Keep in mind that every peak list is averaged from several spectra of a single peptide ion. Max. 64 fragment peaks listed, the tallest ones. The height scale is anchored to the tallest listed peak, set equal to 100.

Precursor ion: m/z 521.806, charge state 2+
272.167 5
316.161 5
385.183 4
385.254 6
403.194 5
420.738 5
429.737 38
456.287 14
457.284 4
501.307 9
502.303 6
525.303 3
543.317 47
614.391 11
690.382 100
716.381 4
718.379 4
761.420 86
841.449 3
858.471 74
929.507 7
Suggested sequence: IAPAFSALPR
Match probability: 0.99
Chemical formula: C49H79N13O12
Calculated monoisotopic mass: 1041.5971 Da
Stretches of unproven order: P9-R10
Peak assignments: 272.167 = y2 | 316.161 = PAF internal | 385.254 = y3 | 403.194 = PAFS internal | 420.738 = y8-H2O++ | 429.737 = y8++ | 456.287 = y4 | 457.284 = y4 isotope | 525.303 = y5-H2O | 543.317 = y5 | 690.382 = y6 | 761.420 = y7 | 841.449 = y8-NH3 | 858.471 = y8 | 929.507 = y9

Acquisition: The sample comes from Zea mays. Spectra were acquired by CID fragmentation.